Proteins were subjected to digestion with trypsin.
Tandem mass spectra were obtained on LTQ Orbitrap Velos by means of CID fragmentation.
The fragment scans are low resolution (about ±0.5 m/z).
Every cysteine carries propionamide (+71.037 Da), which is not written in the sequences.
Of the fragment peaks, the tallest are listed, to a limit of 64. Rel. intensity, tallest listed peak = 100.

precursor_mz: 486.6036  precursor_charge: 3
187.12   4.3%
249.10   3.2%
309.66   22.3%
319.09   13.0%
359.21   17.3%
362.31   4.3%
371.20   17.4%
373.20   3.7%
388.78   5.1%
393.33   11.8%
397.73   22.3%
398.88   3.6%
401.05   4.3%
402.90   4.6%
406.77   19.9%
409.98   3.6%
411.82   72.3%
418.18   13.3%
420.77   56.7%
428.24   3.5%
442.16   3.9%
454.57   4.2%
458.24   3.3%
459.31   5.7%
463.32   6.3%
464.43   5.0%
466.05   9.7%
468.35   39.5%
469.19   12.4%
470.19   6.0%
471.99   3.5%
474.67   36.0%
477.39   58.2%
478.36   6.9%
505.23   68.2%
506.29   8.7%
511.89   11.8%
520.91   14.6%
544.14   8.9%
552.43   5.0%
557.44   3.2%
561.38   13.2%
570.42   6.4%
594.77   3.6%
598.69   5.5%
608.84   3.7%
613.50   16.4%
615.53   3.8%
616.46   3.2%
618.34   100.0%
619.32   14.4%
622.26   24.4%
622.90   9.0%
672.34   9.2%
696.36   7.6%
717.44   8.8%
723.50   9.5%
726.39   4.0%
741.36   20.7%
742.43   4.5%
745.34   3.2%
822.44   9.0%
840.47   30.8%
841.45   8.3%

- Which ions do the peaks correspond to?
  * 187.12 = a2
* 309.66 = y6²⁺
* 319.09 = y3
* 359.21 = y7²⁺
* 371.20 = b3 or b7²⁺
* 411.82 = b8-H2O²⁺
* 418.18 = y4
* 420.77 = b8²⁺
* 468.35 = b4
* 469.19 = b4 iso1
* 477.39 = b9²⁺
* 505.23 = y5
* 506.29 = y5 iso1
* 511.89 = b10-H2O²⁺
* 520.91 = b10²⁺
* 544.14 = y11²⁺
* 561.38 = b11-H2O²⁺
* 570.42 = b11²⁺
* 613.50 = y12-H2O²⁺
* 618.34 = y6
* 619.32 = y6 iso1
* 622.26 = b6-H2O or y12²⁺
* 717.44 = y7
* 741.36 = b7
* 742.43 = b7 iso1
* 822.44 = b8-H2O
* 840.47 = b8
* 841.45 = b8 iso1

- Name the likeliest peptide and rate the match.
  TIRPDGTVISVGDK
Est. probability: 99%

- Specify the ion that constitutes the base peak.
  m/z 618.34 is assigned as y6, that is, the last 6 residues (ISVGDK), charge 1+.

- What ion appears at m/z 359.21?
  The ion at m/z 359.21 is y7²⁺, corresponding to the last 7 residues (VISVGDK), charge 2+.

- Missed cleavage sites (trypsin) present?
  Zero.

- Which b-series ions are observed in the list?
  b4, b7, b8, b9, b10 and b11.